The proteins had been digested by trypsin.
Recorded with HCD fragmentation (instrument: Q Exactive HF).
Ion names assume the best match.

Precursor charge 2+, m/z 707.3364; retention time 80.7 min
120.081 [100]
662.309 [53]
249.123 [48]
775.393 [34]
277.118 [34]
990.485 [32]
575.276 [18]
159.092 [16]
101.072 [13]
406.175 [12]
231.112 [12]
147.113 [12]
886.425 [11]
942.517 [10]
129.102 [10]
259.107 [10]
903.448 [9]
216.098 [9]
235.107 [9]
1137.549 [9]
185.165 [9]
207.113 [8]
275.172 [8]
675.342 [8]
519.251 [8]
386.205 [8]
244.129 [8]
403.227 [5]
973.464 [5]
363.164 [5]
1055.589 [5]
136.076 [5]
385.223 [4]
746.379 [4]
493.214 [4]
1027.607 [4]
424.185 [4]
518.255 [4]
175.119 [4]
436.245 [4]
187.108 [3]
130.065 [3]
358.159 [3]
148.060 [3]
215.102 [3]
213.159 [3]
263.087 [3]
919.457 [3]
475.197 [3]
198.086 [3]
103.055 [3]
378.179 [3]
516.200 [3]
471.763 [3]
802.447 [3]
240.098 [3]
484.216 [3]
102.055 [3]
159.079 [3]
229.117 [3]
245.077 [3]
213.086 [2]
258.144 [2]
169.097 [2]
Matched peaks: 147.113 is y1, 275.172 is y2, 403.227 is y3, 518.255 is y4, 575.276 is y5, 662.309 is y6, 775.393 is y7, 903.448 is y8, 990.485 is y9, 1137.549 is y10, 277.118 is b2, 424.185 is b3, 129.102 is y1-18, 258.144 is y2-17, 386.205 is y3-17, 886.425 is y8-17, 973.464 is y9-17, 259.107 is b2-18, 406.175 is b3-18, 102.055 is a1, 249.123 is a2, 198.086 is int SQ-18, 207.113 is int FS-28, 216.098 is int SQ, 235.107 is int FS, 363.164 is int FSQ, 101.072 is Q immonium, 120.081 is F immonium
Best candidate: EFFSQLSGDQQK
Estimated confidence: almost certain, 99%
Error: +0.7 ppm; Backbone bonds with an ion: 10 of 11; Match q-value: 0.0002; Neutral mass: 1412.658 Da; Order not fixed by the main ion series: E1-F2